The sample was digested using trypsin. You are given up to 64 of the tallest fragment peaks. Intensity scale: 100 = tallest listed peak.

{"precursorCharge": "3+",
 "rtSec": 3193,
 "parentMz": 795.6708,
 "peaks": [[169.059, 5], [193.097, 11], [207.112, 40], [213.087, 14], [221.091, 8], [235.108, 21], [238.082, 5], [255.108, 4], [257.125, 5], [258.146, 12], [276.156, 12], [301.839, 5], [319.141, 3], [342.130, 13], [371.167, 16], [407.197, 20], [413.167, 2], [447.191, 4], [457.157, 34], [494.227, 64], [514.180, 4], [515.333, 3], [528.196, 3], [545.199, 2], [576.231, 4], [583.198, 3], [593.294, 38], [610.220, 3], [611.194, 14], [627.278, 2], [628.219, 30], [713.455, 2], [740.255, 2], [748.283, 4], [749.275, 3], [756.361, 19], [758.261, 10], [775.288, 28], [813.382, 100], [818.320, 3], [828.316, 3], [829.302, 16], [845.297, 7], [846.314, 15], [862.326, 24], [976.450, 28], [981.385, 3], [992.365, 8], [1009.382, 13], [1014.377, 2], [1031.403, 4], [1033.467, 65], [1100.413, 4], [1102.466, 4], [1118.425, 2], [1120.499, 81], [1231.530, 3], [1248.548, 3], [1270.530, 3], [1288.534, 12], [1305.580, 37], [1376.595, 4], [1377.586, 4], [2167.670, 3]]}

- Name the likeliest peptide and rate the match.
  - YAPDEDGNFAGQSGYGYVSMEK	very strong, 99%

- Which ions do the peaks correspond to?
  193.097 is int GY-CO; 207.112 is a2; 213.087 is int PD; 221.091 is int GY; 235.108 is b2; 257.125 is int AGQ; 258.146 is y2-H2O; 276.156 is y2; 319.141 is int GNF; 342.130 is int PDE; 407.197 is y3; 413.167 is int APDE; 447.191 is b4; 457.157 is int PDED; 494.227 is y4; 514.180 is int PDEDG; 576.231 is b5; 593.294 is y5; 628.219 is int PDEDGN; 748.283 is b7; 756.361 is y6; 813.382 is y7; 845.297 is b8-NH3; 862.326 is b8; 976.450 is y8; 992.365 is b9-NH3; 1009.382 is b9; 1033.467 is y9; 1120.499 is y10; 1231.530 is y11-NH3; 1248.548 is y11; 1288.534 is y12-NH3; 1305.580 is y12

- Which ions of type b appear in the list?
  b2, b4, b5, b7, b8 and b9.

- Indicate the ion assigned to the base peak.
  The ion y7 gives the peak at m/z 813.382; it corresponds to the last 7 residues (GYVSMEK), charge 1+.

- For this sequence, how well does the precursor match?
  The theoretical value, m/z 795.6707, yields a relative error of +0.1 ppm.